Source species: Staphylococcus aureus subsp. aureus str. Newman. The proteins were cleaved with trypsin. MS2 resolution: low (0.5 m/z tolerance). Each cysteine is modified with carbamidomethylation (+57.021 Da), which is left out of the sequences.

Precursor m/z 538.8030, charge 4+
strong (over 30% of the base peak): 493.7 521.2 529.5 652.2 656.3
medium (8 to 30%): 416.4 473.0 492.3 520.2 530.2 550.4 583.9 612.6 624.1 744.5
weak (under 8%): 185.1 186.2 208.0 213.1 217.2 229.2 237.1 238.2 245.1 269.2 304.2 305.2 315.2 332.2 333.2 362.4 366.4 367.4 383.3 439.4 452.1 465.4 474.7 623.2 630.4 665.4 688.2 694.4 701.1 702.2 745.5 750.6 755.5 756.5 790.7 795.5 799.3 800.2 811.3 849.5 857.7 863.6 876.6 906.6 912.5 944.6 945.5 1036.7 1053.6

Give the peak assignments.
185.1 [y1 +R(+10.01)]; 744.5 [y7]; 493.7 [y10++ +GGQ]; 550.4 [y11++ +I]; 624.1 [y12++ +F]; 652.2 [y13++ +G]; 656.3 [y19+++]; 186.2 [b2 +AN]; 750.6 [b7]; 849.5 [b8 +V]; 906.6 [b9 +G]; 1053.6 [b10 +F]; 583.9 [b11++ +I]; 612.6 [b12++ +G]; 755.5 [b15++ +GQT]; 304.2 [y2-NH3]; 912.5 [y9-NH3]; 416.4 [y12+++ or b8-H2O++]; 745.5 [y7 isotope]

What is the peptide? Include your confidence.
ANMTK(+8.01)PVVGFIGGQTAPPGK(+8.01)R(+10.01)
Estimated confidence: 99%

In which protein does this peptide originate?
Succinate--CoA ligase [ADP-forming] subunit alpha (sucD, P66866), residues 224 to 244.